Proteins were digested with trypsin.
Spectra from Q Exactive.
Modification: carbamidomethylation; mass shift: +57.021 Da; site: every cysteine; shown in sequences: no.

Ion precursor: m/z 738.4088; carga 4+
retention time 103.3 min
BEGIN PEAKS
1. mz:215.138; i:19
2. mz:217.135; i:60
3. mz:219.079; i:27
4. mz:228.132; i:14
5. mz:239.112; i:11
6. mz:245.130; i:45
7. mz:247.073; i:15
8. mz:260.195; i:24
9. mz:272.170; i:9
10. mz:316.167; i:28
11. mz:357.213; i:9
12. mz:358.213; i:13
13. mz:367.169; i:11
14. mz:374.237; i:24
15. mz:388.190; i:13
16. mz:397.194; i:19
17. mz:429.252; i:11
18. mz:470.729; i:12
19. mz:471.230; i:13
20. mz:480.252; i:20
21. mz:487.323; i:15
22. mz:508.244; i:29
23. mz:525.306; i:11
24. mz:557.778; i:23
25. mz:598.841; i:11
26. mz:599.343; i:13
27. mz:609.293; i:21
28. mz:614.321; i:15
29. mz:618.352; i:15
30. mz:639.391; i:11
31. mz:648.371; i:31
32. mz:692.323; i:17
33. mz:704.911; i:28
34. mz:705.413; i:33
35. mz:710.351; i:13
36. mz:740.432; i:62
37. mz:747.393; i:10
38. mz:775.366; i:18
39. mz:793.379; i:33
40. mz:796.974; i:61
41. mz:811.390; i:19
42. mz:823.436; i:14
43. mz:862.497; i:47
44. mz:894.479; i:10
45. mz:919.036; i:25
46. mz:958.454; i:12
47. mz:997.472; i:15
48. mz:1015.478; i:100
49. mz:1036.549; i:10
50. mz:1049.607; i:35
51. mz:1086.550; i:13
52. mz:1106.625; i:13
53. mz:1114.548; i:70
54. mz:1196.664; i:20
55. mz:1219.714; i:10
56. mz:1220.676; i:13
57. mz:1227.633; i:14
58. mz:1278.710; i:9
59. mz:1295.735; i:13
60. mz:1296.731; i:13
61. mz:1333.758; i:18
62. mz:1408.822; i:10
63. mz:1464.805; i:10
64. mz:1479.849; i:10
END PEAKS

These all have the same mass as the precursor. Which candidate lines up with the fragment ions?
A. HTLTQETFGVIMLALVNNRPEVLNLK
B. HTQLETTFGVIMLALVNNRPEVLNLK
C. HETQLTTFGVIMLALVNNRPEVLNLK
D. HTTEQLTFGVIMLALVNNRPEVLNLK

B; HTQLETTFGVIMLALVNNRPEVLNLK. Match counts for b and y ions: 24 for A, 27 for B, 24 for C and 24 for D.

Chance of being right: 99%
What each peak is: internal-IM-CO at 217.135; internal-LN at 228.132; b2 at 239.112; internal-IM at 245.130; y2 at 260.195; internal-MLA at 316.167; y3-NH3 at 357.213; y6++ at 358.213; b3 at 367.169; y3 at 374.237; b7-H2O++ at 397.194; internal-IMLA at 429.252; b8-H2O++ at 470.729; b8-H2O++ M+1 at 471.230; b4 at 480.252; y4 at 487.323; b9++ at 508.244; b10++ at 557.778; y10++ at 598.841; y10++ M+1 at 599.343; b5 at 609.293; b11++ at 614.321; y11++ at 648.371; b6-H2O at 692.323; y12++ at 704.911; y12++ M+1 at 705.413; b6 at 710.351; y13++ at 740.432; b7-H2O at 793.379; y14++ at 796.974; b7 at 811.390; y15++ at 862.497; y16++ at 919.036; b8 at 958.454; b9-H2O at 997.472; b9 at 1015.478; a10 at 1086.550; b10 at 1114.548; y10 at 1196.664; b11 at 1227.633; y11-NH3 at 1278.710; y11 at 1295.735; y11 M+1 at 1296.731; y12 at 1408.822; y13 at 1479.849